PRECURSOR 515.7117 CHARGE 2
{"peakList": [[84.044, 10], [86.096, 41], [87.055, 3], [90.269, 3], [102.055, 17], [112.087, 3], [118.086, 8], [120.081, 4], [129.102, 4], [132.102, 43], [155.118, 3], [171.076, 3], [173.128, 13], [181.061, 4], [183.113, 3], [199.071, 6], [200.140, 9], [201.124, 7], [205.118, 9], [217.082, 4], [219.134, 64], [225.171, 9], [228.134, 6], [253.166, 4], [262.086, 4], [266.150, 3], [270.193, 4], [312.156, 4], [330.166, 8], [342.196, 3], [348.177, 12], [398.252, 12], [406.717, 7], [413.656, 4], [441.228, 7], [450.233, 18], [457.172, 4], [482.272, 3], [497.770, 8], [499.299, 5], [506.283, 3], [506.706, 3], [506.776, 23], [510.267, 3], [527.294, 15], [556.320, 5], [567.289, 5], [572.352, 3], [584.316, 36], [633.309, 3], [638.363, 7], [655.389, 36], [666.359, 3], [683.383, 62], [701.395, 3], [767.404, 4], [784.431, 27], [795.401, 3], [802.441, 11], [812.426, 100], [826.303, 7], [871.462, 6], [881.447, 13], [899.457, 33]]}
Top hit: NM[+15.9949]SSFNESV (weak, 55%)
Precursor neutral mass: 1029.409 Da
Fragment matches:
m/z 84.04: immonium E-H2O
m/z 87.06: a1+
m/z 102.06: immonium E
m/z 118.09: y1+
m/z 120.08: immonium F
m/z 205.12: y2+
m/z 262.09: b2+
m/z 506.71: prec-H2O++
m/z 826.30: b7+
Another precursor seems to contribute: RIQEGVESL (2+, m/z 515.78): y1+ 132.10, y2+ 219.13, b2+ 270.19, y3+ 348.18, b3+ 398.25, b4+ 527.29, b5+ 584.32, y6+ 633.31, b6+ 683.38, b7+ 812.43, b8+ 899.46

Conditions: Source organism: Homo sapiens. Sample conditions: run type: fraction series; strain: SK-N-MC expressing HLA-A*02:01; material: cells; health: Ewing sarcoma; treatment: interferon gamma; dose: 100 IU/mL; time: 24 h; extract: HLA class I peptides (bb7.2 immunoprecipitation); fraction: 5. Sample preparation did not include digestion with a protease. The measurements used Orbitrap Fusion as the mass spectrometer and HCD for fragmentation.